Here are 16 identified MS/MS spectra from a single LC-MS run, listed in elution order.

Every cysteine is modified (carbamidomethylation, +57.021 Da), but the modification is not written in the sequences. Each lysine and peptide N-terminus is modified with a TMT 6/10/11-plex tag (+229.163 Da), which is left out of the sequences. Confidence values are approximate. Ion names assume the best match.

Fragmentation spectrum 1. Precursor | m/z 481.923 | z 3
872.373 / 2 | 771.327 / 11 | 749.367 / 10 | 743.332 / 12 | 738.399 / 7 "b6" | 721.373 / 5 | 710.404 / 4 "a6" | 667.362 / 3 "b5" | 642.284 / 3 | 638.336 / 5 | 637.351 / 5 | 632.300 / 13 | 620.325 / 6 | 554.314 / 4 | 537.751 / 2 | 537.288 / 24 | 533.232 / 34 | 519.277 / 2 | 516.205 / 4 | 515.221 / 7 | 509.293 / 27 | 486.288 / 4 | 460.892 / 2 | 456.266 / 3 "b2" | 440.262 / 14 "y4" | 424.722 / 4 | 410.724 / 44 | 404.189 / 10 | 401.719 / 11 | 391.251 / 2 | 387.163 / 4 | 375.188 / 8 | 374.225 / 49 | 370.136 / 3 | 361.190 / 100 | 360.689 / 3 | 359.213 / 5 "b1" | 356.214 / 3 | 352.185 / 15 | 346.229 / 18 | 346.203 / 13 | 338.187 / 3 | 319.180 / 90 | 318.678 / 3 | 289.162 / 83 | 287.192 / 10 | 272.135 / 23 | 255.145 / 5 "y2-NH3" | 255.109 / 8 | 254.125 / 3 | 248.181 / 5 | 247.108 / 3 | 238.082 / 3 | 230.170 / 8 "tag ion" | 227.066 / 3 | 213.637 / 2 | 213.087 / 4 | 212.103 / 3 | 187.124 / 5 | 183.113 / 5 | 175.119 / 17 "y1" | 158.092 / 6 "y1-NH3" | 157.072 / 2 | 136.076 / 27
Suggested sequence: EPPGGAHEPAPR
Confidence: 0.90
Lower-ranked matches: none
Modifications: only the fixed ones | Explained intensity: 9% | Organism: Rattus norvegicus

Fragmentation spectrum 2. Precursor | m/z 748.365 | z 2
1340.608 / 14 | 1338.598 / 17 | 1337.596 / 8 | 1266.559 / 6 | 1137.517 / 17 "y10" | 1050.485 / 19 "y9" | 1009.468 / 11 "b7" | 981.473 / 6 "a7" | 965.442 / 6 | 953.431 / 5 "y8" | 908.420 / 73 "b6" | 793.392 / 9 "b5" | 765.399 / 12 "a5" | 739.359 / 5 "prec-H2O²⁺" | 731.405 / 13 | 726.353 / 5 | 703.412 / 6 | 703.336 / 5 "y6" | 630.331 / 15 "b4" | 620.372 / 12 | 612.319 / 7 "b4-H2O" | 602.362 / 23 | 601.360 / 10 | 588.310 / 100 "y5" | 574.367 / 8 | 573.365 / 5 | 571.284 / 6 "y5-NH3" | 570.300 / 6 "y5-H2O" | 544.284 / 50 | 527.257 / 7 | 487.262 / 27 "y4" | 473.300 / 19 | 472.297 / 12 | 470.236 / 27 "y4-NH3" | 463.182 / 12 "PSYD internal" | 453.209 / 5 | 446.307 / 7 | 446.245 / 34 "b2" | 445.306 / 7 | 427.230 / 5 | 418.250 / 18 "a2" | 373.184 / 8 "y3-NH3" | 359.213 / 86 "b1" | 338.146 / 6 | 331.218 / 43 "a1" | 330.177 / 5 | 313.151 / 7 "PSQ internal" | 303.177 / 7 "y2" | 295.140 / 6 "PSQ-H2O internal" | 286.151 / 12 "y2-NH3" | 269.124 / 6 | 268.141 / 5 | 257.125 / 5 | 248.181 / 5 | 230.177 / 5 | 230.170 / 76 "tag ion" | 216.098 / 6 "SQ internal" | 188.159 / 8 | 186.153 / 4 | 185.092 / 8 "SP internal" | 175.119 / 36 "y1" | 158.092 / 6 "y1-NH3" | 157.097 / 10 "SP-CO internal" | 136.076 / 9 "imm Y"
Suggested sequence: ESPSYDTPSQR
Confidence: 0.99
Lower-ranked matches: none
Modifications: only the fixed ones | Explained intensity: 71% | Organism: Rattus norvegicus

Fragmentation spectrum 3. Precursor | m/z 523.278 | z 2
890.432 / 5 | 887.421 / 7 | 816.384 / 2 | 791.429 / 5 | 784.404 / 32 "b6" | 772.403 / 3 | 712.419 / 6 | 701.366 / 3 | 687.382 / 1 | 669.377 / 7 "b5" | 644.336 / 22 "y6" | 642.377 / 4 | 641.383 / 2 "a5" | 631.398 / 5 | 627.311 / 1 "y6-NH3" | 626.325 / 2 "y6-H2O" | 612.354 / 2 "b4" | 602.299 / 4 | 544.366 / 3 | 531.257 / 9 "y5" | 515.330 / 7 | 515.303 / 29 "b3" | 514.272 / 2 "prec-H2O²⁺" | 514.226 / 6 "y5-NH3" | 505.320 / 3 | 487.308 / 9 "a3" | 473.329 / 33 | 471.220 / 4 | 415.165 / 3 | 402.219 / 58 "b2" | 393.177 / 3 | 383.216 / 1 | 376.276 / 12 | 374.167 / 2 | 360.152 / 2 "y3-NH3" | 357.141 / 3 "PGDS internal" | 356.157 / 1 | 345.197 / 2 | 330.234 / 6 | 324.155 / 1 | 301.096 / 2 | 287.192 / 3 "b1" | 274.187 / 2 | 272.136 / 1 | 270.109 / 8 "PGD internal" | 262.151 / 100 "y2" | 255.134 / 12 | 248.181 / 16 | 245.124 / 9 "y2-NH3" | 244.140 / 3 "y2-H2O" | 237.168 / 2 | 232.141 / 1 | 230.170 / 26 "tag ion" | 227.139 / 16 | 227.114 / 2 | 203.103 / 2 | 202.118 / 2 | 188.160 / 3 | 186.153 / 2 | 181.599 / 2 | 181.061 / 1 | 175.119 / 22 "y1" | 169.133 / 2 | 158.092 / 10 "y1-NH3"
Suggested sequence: GDLPGDSR
Confidence: 0.99
Lower-ranked matches: none
Modifications: only the fixed ones | Explained intensity: 66%

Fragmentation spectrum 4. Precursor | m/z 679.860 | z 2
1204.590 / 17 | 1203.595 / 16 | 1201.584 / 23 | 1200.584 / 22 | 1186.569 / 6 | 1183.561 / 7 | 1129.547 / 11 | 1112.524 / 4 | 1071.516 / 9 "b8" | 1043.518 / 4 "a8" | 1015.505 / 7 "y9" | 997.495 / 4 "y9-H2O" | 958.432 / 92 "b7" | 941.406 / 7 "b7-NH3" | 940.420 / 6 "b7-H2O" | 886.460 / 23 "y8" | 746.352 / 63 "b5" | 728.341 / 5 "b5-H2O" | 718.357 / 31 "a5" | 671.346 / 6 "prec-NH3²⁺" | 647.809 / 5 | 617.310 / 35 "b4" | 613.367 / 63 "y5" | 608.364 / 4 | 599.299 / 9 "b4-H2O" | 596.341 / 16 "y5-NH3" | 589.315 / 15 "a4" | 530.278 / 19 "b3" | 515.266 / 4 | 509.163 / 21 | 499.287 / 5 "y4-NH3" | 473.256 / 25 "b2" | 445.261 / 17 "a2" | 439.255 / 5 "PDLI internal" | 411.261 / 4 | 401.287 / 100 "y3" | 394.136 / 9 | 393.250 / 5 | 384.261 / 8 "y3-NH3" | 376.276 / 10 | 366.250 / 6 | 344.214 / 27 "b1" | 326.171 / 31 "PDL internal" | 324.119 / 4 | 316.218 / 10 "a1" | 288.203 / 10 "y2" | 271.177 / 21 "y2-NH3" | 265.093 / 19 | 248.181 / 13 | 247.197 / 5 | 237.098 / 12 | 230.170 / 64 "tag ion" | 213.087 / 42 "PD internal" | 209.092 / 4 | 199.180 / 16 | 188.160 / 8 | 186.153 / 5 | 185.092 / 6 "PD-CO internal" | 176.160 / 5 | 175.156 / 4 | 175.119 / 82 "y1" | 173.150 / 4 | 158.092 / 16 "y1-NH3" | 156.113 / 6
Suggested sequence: NEGSEPDLIR
Confidence: 0.99
Lower-ranked matches: none
Modifications: only the fixed ones | Explained intensity: 76% | Organism: Rattus norvegicus

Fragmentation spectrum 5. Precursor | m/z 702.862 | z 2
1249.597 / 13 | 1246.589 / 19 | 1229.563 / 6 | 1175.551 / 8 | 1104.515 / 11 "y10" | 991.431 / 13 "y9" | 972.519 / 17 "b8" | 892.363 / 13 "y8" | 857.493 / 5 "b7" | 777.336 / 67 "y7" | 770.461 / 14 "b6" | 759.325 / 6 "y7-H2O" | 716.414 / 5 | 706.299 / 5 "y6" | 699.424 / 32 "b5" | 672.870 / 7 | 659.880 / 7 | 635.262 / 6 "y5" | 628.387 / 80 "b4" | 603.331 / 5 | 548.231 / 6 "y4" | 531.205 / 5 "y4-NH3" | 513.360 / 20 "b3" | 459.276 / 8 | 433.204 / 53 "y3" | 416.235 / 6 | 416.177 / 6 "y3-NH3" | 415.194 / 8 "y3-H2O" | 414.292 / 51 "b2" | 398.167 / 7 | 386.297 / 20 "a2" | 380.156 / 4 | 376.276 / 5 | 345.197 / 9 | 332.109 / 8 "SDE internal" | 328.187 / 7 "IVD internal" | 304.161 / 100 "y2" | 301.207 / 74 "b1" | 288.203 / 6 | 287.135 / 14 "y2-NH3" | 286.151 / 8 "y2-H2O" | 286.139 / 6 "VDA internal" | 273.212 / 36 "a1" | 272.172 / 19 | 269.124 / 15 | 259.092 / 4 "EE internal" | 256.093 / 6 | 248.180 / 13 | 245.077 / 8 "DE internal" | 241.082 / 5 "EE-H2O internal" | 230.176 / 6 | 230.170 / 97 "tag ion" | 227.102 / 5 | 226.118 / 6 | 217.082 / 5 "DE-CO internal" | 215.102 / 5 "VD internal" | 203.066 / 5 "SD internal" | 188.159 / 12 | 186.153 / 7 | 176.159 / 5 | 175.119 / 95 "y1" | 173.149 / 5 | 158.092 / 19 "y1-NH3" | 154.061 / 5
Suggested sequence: AIVDAASDEER
Confidence: 0.99
Lower-ranked matches: none
Modifications: only the fixed ones | Explained intensity: 81%

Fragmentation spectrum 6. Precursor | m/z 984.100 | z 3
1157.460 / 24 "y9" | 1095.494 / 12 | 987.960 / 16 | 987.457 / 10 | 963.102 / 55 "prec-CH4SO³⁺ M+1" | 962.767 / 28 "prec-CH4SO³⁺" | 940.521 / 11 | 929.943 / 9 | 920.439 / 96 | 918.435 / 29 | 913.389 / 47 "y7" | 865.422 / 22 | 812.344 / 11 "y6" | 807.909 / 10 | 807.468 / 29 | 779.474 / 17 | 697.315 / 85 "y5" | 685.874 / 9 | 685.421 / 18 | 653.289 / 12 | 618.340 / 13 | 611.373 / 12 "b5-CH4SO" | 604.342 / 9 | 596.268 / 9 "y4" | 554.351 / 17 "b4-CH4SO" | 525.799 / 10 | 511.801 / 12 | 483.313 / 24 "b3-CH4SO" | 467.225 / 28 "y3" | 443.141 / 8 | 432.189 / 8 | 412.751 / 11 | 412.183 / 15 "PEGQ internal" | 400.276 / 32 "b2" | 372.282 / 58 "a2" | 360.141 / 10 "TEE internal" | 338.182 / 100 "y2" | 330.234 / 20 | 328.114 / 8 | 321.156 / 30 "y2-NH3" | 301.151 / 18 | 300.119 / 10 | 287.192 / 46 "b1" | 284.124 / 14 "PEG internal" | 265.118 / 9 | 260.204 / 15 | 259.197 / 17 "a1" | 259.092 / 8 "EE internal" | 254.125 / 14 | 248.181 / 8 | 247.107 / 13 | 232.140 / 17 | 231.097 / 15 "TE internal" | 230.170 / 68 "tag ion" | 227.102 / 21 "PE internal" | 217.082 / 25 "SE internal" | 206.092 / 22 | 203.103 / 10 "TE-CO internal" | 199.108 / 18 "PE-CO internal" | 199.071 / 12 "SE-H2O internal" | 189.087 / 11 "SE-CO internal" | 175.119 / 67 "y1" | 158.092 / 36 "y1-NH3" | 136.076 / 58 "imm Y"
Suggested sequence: GLM[Oxidation]AGGRPEGQYSEDEDTDTEEYR
Confidence: 0.90
Lower-ranked matches: none
Modifications: oxidation on M3 | Explained intensity: 66% | Organism: Rattus norvegicus

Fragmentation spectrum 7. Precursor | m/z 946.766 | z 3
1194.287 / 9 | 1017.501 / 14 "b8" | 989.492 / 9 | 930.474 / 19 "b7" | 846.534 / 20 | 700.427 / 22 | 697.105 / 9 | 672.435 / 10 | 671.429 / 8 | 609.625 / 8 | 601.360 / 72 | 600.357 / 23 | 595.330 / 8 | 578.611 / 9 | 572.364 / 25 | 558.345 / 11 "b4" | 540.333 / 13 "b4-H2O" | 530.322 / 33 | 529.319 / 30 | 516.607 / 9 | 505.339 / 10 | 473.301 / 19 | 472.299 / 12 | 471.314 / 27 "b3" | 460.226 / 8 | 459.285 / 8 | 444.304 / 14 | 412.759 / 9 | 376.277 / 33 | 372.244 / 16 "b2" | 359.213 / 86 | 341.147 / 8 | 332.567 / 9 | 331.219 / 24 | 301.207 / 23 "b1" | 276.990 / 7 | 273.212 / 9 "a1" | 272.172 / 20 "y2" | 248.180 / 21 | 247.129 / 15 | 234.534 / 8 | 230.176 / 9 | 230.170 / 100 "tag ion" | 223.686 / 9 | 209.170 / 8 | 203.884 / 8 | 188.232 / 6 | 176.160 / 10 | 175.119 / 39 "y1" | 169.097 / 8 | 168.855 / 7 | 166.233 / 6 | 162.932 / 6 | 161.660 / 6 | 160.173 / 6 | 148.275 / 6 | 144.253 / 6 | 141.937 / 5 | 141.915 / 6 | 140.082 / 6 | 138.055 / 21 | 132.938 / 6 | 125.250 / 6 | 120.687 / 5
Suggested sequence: AAVSEQDSLNNNESCLSSCEAAPR
Confidence: 0.90
Lower-ranked matches: none
Modifications: only the fixed ones | Explained intensity: 28% | Organism: Rattus norvegicus

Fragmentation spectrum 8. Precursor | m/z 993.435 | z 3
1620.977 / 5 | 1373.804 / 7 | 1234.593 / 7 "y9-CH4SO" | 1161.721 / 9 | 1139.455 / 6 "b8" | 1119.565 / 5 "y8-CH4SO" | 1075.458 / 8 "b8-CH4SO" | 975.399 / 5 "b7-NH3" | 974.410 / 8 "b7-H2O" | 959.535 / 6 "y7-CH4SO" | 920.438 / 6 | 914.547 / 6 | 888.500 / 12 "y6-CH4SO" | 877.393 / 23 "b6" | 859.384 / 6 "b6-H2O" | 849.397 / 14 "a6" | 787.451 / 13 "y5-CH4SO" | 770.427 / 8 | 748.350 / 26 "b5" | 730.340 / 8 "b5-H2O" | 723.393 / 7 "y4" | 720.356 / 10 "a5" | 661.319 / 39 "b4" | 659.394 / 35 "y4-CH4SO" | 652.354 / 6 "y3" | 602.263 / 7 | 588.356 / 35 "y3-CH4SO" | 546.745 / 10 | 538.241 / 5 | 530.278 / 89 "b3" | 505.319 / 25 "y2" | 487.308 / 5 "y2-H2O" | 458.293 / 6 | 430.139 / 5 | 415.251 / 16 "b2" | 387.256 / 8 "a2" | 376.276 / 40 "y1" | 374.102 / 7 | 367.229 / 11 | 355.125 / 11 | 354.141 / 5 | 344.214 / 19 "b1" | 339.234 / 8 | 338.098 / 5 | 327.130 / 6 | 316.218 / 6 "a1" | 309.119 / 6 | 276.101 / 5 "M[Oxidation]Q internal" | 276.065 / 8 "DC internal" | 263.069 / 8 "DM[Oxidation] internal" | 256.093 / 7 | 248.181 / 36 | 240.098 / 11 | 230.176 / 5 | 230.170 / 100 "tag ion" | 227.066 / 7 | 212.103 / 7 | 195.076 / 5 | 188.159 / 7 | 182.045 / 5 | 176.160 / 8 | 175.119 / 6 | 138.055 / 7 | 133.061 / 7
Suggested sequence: NADMSEDM[Oxidation]QQDAVDCATQAM[Oxidation]EK
Confidence: 0.99
Lower-ranked matches: none
Modifications: oxidation on M8 and oxidation on M20 | Explained intensity: 71% | Organism: Rattus norvegicus

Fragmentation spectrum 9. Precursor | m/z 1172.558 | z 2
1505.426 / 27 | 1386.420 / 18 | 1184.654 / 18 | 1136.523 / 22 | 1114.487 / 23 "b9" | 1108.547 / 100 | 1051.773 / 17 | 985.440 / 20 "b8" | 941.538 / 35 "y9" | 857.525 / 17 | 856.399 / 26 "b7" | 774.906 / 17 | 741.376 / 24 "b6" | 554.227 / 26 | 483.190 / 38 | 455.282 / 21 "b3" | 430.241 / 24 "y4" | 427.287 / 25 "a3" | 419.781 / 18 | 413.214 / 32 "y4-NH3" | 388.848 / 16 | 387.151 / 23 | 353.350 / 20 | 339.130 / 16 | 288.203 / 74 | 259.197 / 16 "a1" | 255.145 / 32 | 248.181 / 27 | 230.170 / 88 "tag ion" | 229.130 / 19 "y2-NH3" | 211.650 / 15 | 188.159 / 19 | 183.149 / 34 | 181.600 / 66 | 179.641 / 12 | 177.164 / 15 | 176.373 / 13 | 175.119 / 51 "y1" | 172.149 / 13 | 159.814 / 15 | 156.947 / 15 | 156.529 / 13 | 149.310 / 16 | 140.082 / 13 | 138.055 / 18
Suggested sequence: GPAGNDDEESSDSTPLLPSAR
Confidence: 0.90
Lower-ranked matches: none
Modifications: only the fixed ones | Explained intensity: 33% | Organism: Rattus norvegicus

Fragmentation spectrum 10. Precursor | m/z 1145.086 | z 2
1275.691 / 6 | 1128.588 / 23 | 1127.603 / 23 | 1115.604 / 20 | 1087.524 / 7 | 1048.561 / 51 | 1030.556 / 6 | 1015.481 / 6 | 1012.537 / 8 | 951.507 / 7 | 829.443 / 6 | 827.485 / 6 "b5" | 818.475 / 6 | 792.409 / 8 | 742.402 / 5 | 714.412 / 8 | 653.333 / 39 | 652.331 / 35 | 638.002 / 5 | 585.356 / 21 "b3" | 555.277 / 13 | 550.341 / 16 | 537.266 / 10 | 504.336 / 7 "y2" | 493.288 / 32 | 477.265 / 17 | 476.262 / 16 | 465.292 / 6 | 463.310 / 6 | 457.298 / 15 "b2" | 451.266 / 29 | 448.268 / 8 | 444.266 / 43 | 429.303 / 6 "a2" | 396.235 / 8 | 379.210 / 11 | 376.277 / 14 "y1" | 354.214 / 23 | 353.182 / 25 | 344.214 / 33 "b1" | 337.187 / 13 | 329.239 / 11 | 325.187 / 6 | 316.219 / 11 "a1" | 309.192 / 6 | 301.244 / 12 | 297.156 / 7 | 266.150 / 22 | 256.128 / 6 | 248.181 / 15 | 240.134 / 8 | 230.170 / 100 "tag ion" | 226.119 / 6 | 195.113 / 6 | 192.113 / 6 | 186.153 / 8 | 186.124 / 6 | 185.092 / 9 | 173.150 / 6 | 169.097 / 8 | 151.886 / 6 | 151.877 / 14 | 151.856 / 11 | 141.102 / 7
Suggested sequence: NLQLEEEEQNEAEQK
Confidence: 0.90
Lower-ranked matches: none
Modifications: only the fixed ones | Explained intensity: 23% | Organism: Rattus norvegicus

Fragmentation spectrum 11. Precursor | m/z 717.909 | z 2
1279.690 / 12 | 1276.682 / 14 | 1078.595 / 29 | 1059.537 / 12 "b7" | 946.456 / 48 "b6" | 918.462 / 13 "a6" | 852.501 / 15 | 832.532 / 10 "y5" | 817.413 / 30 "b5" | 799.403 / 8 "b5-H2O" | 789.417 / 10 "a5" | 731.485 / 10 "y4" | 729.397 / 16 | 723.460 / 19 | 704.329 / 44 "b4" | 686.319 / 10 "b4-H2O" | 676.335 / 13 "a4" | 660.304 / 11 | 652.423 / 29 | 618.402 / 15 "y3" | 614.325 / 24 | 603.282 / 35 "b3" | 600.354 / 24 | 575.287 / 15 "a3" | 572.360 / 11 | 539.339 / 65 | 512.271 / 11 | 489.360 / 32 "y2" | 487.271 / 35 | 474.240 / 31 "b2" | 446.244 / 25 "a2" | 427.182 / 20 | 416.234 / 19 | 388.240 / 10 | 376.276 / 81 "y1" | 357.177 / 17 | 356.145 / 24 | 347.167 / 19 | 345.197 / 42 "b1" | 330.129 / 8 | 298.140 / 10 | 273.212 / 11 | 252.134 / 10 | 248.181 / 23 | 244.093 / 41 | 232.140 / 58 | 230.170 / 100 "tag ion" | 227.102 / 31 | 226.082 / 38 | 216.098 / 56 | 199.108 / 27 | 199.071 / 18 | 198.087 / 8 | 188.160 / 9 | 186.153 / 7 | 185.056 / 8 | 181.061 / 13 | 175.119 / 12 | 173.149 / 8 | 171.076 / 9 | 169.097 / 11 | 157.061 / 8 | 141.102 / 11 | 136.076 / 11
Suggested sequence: DEETLELK
Confidence: 0.99
Lower-ranked matches: none
Modifications: only the fixed ones | Explained intensity: 40% | Organism: Rattus norvegicus

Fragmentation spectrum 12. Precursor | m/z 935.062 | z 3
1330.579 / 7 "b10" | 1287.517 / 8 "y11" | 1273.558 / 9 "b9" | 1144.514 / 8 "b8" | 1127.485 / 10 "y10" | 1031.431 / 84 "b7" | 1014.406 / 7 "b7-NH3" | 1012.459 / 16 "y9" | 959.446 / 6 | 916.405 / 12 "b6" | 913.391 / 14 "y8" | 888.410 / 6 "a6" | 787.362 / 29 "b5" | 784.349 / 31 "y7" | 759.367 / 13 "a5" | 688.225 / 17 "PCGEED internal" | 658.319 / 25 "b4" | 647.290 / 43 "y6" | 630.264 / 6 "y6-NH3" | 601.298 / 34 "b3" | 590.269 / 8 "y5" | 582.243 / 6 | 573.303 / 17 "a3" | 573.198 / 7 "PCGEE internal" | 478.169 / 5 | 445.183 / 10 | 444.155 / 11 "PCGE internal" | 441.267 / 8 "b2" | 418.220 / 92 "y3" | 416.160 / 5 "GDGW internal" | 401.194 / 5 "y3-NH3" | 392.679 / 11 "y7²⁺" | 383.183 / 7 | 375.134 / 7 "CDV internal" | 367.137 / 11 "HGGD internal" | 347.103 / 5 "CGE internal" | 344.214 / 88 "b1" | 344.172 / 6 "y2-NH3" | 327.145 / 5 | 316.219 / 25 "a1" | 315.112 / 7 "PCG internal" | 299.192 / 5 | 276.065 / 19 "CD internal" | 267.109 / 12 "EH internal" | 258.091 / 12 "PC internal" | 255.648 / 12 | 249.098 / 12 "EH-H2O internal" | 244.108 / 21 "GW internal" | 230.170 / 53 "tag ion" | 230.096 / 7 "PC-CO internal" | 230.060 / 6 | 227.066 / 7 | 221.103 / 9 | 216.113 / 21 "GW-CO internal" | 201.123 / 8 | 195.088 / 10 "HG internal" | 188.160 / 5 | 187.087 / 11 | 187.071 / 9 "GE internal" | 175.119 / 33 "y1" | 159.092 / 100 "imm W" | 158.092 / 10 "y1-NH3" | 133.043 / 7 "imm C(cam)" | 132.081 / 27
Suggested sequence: NPCGEEDLEGWCDVEHGGDGWR
Confidence: 0.99
Lower-ranked matches: none
Modifications: only the fixed ones | Explained intensity: 89% | Organism: Rattus norvegicus

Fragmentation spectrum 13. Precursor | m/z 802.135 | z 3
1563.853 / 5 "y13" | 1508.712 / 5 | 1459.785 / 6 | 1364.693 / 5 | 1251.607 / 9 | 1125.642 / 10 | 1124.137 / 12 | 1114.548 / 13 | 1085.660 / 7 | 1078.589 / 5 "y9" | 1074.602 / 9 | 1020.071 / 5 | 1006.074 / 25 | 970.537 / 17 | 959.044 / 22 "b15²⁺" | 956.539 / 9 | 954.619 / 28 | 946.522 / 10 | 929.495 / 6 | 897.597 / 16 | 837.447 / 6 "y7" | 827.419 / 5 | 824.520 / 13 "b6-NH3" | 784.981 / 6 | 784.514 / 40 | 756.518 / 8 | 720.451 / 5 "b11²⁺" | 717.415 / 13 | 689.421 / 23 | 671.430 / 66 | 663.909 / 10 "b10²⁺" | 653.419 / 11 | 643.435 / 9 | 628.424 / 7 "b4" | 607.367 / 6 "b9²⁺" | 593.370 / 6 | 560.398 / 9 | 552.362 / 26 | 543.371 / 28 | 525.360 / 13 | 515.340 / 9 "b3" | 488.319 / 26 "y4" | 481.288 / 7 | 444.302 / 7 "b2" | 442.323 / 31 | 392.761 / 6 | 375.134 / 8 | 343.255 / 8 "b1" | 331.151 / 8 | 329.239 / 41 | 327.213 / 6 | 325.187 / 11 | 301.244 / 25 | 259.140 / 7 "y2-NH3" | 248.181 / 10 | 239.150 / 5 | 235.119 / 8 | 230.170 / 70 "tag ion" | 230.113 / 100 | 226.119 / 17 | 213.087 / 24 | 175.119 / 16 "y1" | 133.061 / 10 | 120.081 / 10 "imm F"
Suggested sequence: LTALGRPQFLLQFSDVLTR
Confidence: 0.99
Lower-ranked matches: none
Modifications: only the fixed ones | Explained intensity: 23% | Organism: Rattus norvegicus

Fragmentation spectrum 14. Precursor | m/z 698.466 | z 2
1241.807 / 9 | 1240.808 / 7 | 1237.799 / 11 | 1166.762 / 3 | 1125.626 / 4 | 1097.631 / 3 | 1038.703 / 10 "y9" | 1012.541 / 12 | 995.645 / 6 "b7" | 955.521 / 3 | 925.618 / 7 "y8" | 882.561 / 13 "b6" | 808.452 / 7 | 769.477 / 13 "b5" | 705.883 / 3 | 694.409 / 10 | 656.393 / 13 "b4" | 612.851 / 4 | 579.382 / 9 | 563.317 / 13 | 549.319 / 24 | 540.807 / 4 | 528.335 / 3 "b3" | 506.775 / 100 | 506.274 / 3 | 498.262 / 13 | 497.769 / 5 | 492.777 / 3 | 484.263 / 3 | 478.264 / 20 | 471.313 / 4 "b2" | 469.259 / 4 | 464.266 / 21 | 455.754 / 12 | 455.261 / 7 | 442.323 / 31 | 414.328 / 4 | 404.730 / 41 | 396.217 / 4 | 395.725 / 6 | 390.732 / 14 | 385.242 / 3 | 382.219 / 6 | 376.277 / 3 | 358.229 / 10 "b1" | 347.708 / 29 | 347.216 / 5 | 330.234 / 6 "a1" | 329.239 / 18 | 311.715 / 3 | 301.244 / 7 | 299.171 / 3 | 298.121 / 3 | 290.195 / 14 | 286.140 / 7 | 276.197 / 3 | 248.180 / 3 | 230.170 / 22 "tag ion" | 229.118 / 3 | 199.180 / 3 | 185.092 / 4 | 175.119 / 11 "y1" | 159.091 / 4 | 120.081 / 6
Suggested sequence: QLGQLLLLLR
Confidence: 0.90
Lower-ranked matches: none
Modifications: only the fixed ones | Explained intensity: 18% | Organism: Rattus norvegicus

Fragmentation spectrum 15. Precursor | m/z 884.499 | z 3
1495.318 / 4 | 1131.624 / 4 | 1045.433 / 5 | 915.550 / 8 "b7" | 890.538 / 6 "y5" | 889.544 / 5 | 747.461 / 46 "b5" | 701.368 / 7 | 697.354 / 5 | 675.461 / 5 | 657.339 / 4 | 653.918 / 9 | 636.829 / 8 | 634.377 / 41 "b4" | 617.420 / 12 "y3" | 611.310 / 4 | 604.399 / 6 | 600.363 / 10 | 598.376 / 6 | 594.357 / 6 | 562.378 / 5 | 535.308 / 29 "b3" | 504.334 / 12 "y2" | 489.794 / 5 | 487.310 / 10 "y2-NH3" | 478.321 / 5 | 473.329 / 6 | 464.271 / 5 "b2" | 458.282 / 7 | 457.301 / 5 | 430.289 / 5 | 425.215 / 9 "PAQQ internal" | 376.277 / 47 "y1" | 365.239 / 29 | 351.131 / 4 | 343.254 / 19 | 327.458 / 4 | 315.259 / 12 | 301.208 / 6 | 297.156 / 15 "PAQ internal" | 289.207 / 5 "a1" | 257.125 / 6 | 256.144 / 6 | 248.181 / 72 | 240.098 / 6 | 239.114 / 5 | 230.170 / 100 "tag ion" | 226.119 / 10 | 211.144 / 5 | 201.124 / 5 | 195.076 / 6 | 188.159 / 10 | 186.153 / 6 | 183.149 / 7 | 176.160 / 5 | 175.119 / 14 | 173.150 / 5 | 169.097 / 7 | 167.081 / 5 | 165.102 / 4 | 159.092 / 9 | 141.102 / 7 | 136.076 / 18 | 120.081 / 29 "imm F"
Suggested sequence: SFAVLPAQQQMALFCILQK
Confidence: 0.99
Lower-ranked matches: none
Modifications: only the fixed ones | Explained intensity: 47%

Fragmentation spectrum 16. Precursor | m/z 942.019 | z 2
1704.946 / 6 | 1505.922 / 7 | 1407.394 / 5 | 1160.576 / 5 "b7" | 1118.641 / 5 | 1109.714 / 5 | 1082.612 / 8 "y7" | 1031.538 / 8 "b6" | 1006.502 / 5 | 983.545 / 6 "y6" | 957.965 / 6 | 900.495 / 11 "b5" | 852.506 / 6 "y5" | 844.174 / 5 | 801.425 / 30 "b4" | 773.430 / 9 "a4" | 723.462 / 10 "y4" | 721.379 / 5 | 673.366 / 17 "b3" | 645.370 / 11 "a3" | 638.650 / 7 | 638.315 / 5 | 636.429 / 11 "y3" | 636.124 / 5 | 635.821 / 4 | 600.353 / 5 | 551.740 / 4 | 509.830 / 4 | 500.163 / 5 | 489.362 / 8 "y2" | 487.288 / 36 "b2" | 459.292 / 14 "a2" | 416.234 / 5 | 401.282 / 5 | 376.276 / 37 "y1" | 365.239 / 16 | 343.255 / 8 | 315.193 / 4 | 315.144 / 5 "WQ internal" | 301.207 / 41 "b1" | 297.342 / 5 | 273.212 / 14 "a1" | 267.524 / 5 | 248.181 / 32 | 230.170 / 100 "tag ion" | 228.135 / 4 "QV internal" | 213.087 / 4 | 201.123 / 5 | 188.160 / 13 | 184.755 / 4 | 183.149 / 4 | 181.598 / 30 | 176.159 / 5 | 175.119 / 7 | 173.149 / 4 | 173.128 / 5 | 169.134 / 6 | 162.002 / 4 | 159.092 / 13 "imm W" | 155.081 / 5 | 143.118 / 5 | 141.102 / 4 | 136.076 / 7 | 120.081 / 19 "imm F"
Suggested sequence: AWWQVMESFLK
Confidence: 0.99
Lower-ranked matches: none
Modifications: only the fixed ones | Explained intensity: 60%

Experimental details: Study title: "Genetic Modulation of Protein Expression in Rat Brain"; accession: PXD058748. Organism(s): Rattus norvegicus. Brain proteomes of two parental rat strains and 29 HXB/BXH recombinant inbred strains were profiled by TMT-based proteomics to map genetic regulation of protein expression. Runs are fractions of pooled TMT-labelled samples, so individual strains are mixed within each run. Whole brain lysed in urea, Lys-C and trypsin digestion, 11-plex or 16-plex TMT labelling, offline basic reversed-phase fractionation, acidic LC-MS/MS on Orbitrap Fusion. The digest was prepared with trypsin. Instrument: Orbitrap Fusion, HCD.